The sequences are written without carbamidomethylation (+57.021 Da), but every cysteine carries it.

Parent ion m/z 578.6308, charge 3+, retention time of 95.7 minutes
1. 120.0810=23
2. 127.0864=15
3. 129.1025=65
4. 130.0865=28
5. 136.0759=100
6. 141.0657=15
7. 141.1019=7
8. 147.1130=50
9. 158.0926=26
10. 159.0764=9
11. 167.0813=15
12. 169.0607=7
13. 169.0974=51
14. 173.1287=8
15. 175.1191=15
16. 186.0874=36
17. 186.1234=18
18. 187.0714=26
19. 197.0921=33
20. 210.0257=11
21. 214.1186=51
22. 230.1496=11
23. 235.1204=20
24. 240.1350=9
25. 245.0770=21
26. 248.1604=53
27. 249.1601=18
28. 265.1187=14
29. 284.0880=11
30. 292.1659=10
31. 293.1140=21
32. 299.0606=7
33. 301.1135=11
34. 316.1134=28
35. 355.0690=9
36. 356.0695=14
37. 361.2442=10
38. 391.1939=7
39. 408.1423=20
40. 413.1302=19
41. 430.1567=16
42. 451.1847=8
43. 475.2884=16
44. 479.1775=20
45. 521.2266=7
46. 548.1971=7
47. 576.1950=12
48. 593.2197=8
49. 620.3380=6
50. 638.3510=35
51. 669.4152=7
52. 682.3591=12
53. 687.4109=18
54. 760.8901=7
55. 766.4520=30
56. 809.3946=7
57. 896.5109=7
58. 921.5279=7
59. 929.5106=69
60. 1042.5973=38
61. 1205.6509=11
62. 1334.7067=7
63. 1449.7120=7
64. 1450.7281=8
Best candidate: VNADEYIYKYNITK
Certainty: confident, 99%
Mass error: +1.9 ppm; Share of listed intensity explained: 71%; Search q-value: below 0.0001; Observed mass: 1732.871 Da; Stretches of unproven order: V1-N2
What each peak is: 129.1025 is y1-H2O, 130.0865 is y1-NH3, 136.0759 is imm. Y, 147.1130 is y1, 158.0926 is int(NA-CO), 159.0764 is int(AD-CO), 186.0874 is int(NA), 186.1234 is a2, 187.0714 is int(AD), 197.0921 is b2-NH3, 214.1186 is b2, 230.1496 is y2-H2O, 245.0770 is int(DE), 248.1604 is y2, 265.1187 is int(EY-CO), 292.1659 is int(YK), 293.1140 is int(EY), 301.1135 is int(NAD), 316.1134 is int(ADE), 361.2442 is y3, 408.1423 is int(DEY), 430.1567 is int(NADE), 475.2884 is y4, 479.1775 is int(ADEY), 521.2266 is int(DEYI), 620.3380 is y5-H2O, 638.3510 is y5, 760.8901 is y12^2+, 766.4520 is y6, 809.3946 is y13-NH3^2+, 929.5106 is y7, 1042.5973 is y8, 1205.6509 is y9, 1334.7067 is y10, 1449.7120 is y11

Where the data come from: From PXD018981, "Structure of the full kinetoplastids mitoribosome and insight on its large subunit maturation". Species in the dataset: Leishmania tarentolae and Trypanosoma cruzi cruzi. Protein digestion was performed with trypsin. What were the spectra measured on? Q Exactive.